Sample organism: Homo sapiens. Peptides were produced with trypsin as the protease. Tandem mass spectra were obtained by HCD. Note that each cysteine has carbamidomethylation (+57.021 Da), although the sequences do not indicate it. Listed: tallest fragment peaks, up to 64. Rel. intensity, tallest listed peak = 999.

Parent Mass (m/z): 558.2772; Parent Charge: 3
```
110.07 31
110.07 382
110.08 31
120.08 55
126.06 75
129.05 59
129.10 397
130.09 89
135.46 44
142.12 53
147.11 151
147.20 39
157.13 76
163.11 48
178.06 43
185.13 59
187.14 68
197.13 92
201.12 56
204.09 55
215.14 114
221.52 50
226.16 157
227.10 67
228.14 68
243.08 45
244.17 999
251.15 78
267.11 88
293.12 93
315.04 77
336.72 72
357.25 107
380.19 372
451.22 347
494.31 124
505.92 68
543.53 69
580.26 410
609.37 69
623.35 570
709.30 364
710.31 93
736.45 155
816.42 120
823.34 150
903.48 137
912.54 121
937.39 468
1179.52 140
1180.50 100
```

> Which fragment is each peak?
110.07 is H immonium | 129.10 is y1-H2O | 130.09 is y1-NH3 | 147.11 is y1 | 226.16 is y2-H2O | 244.17 is y2 | 251.15 is int. HI | 267.11 is int. EH | 357.25 is y3 | 380.19 is int. LEH | 451.22 is b3 | 494.31 is y4 | 580.26 is b4 | 623.35 is y5 | 709.30 is b5 | 736.45 is y6 | 823.34 is b6 | 937.39 is b7 | 1179.52 is b9

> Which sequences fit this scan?
RYMEENNLEHIPK (high)

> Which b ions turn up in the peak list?
b3, b4, b5, b6, b7 and b9.

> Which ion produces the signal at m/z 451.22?
The identity of the m/z 451.22 peak is b3: the first 3 residues (RYM), charge 1+.